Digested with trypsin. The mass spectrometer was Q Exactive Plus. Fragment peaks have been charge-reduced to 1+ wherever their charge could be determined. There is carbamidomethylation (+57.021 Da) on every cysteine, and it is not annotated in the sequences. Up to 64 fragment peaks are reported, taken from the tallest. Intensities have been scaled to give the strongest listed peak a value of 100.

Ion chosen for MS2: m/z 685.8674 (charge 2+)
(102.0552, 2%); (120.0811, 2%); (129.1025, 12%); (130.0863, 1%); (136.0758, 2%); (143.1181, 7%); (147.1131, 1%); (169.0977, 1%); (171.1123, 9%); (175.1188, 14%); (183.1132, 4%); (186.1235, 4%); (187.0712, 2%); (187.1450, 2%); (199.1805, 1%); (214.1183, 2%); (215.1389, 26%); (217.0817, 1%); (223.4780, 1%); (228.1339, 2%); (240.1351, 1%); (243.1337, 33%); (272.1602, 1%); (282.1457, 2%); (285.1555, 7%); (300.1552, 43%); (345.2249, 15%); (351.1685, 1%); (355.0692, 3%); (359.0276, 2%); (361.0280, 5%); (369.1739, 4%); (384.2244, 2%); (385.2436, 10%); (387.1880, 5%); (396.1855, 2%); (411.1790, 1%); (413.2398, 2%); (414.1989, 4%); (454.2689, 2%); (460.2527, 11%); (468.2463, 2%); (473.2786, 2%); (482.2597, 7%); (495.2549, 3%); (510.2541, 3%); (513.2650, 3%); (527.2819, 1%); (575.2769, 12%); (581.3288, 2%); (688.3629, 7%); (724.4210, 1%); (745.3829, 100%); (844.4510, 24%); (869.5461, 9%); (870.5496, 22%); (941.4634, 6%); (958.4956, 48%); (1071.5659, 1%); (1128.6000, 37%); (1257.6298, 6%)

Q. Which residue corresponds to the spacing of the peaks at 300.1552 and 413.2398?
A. The gap comes to 113.0846. The residue that fits is leucine or isoleucine (L/I), residue mass 113.0841.

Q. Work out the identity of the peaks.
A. 175.1188 -> y1, 345.2249 -> y3, 460.2527 -> y4, 575.2769 -> y5, 688.3629 -> y6, 745.3829 -> y7, 844.4510 -> y8, 958.4956 -> y9, 1128.6000 -> y11, 243.1337 -> b2, 300.1552 -> b3, 413.2398 -> b4, 527.2819 -> b5, 941.4634 -> y9-17, 282.1457 -> b3-18, 510.2541 -> b5-17, 215.1389 -> a2, 272.1602 -> a3, 385.2436 -> a4, 143.1181 -> int(GL-28), 171.1123 -> int(GL), 186.1235 -> int(NV-28), 187.0712 -> int(EG), 214.1183 -> int(NV), 228.1339 -> int(LN), 285.1555 -> int(GLN), 384.2244 -> int(GLNV), 414.1989 -> int(EGLN), 102.0552 -> imm E

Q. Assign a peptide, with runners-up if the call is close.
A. IEGLNVGIDDAVR - firm, 99%

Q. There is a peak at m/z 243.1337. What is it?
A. m/z 243.1337 represents b2, namely the first 2 residues (IE), charge 1+.

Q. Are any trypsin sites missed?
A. Zero.